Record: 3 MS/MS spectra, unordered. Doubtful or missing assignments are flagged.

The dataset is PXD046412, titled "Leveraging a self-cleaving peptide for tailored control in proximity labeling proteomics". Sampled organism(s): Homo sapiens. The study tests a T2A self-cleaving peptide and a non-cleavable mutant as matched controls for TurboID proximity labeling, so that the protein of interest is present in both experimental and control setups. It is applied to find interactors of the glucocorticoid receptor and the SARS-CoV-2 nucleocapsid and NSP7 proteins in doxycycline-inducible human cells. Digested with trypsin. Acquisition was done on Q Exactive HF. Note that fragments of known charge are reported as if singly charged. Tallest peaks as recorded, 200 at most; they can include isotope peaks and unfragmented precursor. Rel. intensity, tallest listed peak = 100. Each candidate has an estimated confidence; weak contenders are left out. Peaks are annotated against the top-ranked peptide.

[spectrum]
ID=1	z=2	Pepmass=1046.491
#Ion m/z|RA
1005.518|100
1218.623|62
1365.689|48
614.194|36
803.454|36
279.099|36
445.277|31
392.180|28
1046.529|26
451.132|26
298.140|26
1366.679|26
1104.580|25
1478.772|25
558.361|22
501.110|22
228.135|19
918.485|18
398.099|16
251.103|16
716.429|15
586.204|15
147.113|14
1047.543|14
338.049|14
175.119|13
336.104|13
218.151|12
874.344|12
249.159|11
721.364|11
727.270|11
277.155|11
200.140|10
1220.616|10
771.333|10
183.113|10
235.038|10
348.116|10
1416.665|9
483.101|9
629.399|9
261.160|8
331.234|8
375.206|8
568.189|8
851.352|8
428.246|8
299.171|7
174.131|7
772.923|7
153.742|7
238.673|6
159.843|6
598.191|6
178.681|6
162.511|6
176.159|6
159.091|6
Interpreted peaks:
147.113	y1 +K
218.151	y2 +A
331.234	y3 +L
445.277	y4 +N
558.361	y5 +L
629.399	y6 +A
716.429	y7 +S
803.454	y8 +S
918.485	y9 +D
1005.518	y10 +S
1104.580	y11 +V
1218.623	y12 +N
1365.689	y13 +F
1478.772	y14 +L
336.104	b2 +IC[Cysteinyl]
451.132	b3 +D
614.194	b4 +Y
727.270	b5 +L
874.344	b6 +F
200.140	y2-H2O
428.246	y4-NH3
228.135	int LN
249.159	int YL-CO
251.103	int DY-CO
261.160	int LF
277.155	int YL
279.099	int DY
299.171	int ALN
338.049	int C[Cysteinyl]D
392.180	int DYL
501.110	int C[Cysteinyl]DY
Possible peptides: {"IC[Cysteinyl]DYLFNVSDSSALNLAK": "fairly high, 90%"}
PTMs: cysteinylation on C2; Molecular formula: C90H142N22O31S2; Matched intensity: 70%; Order taken from the database: I1-C2

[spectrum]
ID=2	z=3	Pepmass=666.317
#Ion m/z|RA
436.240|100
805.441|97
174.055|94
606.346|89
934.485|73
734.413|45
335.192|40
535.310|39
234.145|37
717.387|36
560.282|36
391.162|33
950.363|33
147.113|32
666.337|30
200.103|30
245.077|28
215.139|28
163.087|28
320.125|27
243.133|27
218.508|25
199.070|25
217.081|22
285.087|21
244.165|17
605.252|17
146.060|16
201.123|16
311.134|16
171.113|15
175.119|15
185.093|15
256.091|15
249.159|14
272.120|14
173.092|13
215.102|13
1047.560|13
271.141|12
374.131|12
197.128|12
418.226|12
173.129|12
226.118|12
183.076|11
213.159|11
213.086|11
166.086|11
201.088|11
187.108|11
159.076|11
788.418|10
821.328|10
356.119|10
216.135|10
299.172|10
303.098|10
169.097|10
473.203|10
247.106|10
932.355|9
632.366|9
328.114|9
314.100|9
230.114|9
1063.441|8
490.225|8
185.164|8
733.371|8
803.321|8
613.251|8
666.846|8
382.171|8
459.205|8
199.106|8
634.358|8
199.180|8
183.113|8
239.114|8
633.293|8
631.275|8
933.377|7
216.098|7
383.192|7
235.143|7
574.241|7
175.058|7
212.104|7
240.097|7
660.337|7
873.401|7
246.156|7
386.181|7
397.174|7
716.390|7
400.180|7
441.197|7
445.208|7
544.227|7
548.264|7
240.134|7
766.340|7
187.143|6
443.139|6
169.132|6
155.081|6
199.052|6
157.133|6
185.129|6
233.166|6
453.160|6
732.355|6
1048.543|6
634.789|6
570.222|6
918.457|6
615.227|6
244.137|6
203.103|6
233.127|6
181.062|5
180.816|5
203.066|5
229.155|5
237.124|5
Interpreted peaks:
147.113	y1 +K
234.145	y2 +S
335.192	y3 +T
436.240	y4 +T
535.310	y5 +V
606.346	y6 +A
734.413	y7 +Q
805.441	y8 +A
934.485	y9 +E
1047.560	y10 +L
320.125	b2 +W[Trp->Kynurenin]E
391.162	b3 +A
490.225	b4 +V
605.252	b5 +D
821.328	b7 +ES
950.363	b8 +E
1063.441	b9 +L
216.135	y2-H2O
418.226	y4-H2O
716.390	y7-H2O
717.387	y7-NH3
788.418	y8-NH3
803.321	b7-H2O
932.355	b8-H2O
163.087	a1
171.113	int AV
173.092	int EA-CO
173.129	int VT-CO
183.076	int EA-H2O
183.113	int VT-H2O
185.093	int TT-H2O
187.108	int VD-CO
199.070	int ES-H2O
200.103	int AQ
201.088	int EA
201.123	int VT
203.103	int TT
215.102	int VD
215.139	int EL-CO
217.081	int ES
243.133	int EL
245.077	int DE
271.141	int AQA
299.172	int QAV
400.180	int EAQA
459.205	int ESEL
244.137	int EL isotope
Possible peptides: {"W[Trp->Kynurenin]EAVDESELEAQAVTTSK": "fairly high, 90%"}
PTMs: oxidation to kynurenine on W1; Molecular formula: C84H133N21O35; Matched intensity: 58%; Order taken from the database: W1-E2, E6-S7

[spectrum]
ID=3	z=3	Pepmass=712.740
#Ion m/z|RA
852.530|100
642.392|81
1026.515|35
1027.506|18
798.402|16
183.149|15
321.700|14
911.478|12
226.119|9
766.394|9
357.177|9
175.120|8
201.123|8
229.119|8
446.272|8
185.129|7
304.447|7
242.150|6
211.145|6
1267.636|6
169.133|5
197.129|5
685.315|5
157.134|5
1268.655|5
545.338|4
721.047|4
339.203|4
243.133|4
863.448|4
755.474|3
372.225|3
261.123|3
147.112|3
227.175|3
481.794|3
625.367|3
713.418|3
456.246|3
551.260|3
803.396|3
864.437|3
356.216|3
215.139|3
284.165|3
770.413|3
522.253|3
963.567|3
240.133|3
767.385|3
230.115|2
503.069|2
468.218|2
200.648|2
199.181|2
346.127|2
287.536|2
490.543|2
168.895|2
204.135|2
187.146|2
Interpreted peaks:
147.112	y1 +K
545.338	y5
642.392	y6 +P
321.700	y6^2
372.225	y7^2 +T
625.367	y6-NH3
199.181	a2
230.115	int AAS
Possible peptides: {"LLAAGAMAGVPAASLVTPADVIK": "low, 50%"}